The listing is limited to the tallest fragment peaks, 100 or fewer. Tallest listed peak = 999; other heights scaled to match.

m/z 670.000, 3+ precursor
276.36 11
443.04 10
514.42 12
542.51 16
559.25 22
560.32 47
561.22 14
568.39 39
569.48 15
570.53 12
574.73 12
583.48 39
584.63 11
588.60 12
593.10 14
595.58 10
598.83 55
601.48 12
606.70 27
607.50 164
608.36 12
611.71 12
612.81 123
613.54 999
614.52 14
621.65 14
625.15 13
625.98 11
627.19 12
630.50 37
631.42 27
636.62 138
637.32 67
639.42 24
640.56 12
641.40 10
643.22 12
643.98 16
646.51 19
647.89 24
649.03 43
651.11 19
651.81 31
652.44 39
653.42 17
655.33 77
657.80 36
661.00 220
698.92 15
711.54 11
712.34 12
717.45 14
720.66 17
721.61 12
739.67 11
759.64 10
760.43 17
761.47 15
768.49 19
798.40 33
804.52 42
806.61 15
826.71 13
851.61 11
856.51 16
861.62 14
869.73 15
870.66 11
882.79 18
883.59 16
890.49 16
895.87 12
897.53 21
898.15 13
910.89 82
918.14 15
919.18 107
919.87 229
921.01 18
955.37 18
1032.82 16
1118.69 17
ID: AVKLVTLTAT[Phospho]NEVLT[Phospho]M[Oxidation]K (0.65); alternatively AVKLVTLT[Phospho]AT[Phospho]NEVLTM[Oxidation]K (0.20); alternatively AVKLVTLT[Phospho]ATNEVLT[Phospho]M[Oxidation]K (0.05)
Neutral mass: 2006.978 Da
Assigned peaks under the best match: 919.18 y15^2, 613.54 y15^3, 897.53 b9, 661.00 b12^2, 798.40 y6-H2O, 607.50 y15-H2O^3, 612.81 b12-H3PO4^2, 652.44 b12-H2O^2, 910.89 y15-NH3^2 or y15-H2O^2

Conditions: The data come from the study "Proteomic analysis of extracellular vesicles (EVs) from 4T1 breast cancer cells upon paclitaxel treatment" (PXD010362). Species of origin: Mus musculus. Experimental condition: strain: 4T1; material: extracellular vesicles; treatment: paclitaxel; time: 72 h; medium: EV-depleted medium with 5% FBS. These spectra were measured on LTQ Orbitrap Elite. Expect fragment mass errors of up to 0.5 m/z.